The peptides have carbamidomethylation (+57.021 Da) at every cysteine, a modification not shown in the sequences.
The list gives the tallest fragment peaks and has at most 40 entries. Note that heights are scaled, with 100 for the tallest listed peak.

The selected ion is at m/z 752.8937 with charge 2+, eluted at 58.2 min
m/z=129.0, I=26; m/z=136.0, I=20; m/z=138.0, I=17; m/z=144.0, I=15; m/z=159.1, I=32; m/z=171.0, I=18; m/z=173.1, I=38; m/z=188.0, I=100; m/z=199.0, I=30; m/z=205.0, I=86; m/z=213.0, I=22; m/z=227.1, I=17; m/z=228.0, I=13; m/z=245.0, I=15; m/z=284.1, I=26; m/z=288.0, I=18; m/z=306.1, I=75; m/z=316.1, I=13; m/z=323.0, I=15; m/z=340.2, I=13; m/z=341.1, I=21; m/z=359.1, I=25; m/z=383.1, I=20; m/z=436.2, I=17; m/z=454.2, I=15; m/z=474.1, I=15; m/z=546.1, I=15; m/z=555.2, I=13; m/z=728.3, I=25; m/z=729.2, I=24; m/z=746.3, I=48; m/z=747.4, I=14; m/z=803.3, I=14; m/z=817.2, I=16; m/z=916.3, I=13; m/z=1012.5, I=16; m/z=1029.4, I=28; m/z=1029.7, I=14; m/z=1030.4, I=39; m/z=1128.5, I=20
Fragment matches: 136.0 [imm Y]; 159.1 [imm W]; 188.0 [y1-NH3]; 199.0 [a2]; 205.0 [y1]; 227.1 [b2]; 288.0 [y2-H2O]; 306.1 [y2]; 341.1 [b3]; 359.1 [y3-H2O]; 555.2 [a5]; 728.3 [b6-H2O]; 746.3 [b6]; 747.4 [b6 13C]; 1012.5 [b9-NH3]; 1029.4 [b9]; 1128.5 [b10]
Best match: LLNNKYPDAVATW
ID confidence: almost certain, 99%
PTMs: none
Calculated mass: 1503.7722 Da
Precursor mass error: +0.4 ppm
Intensity explained: 58%
Backbone bonds with an ion: 7 of 12
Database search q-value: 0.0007
Neutral mass: 1503.773 Da
Termini: one end was not made by the enzyme
Residues whose order the peaks leave open: N4-Y6, P7-A9

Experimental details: The peptides come from proteins digested with trypsin. Dissociation method: HCD. MS2 resolution: low (0.5 m/z tolerance).